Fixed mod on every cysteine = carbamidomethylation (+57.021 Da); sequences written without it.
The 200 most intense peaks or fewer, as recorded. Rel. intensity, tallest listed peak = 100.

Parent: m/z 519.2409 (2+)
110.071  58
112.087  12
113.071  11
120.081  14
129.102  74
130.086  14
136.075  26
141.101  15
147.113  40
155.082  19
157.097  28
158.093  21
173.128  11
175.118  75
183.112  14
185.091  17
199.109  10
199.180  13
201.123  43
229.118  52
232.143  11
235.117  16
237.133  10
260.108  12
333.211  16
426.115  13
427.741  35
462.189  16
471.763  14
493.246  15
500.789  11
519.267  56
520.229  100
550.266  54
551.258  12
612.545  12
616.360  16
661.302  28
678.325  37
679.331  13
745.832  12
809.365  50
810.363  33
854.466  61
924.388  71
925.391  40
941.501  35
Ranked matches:
1) IDMQGCSVK | 0.99
Formula: C41H72N12O15S2; Calculated monoisotopic mass: 1036.4682 Da; Mass error: -0.9 ppm; Bond coverage: 7 of 8; Source protein: Glutamine synthetase (glnA, Q1LLN5); Location: 145-153; Taxon: Cupriavidus metallidurans
Interpreted peaks: [(129.102, "y1-18"), (130.086, "y1-17"), (147.113, "y1"), (201.123, "a2"), (229.118, "b2"), (333.211, "y3"), (493.246, "y4"), (550.266, "y5"), (661.302, "y6-17"), (678.325, "y6"), (679.331, "y6 M+1"), (809.365, "y7"), (810.363, "y7 M+1"), (924.388, "y8"), (925.391, "y8 M+1")]

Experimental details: The biological material was derived from Cupriavidus metallidurans CH34. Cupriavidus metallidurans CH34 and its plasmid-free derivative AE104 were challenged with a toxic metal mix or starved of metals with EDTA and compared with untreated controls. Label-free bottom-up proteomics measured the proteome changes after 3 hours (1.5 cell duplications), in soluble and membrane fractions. Sample conditions: medium: Tris-buffered mineral salt medium with sodium gluconate. The proteins underwent trypsin digestion. Acquisition details: instrument Orbitrap Exploris 480, fragmentation HCD.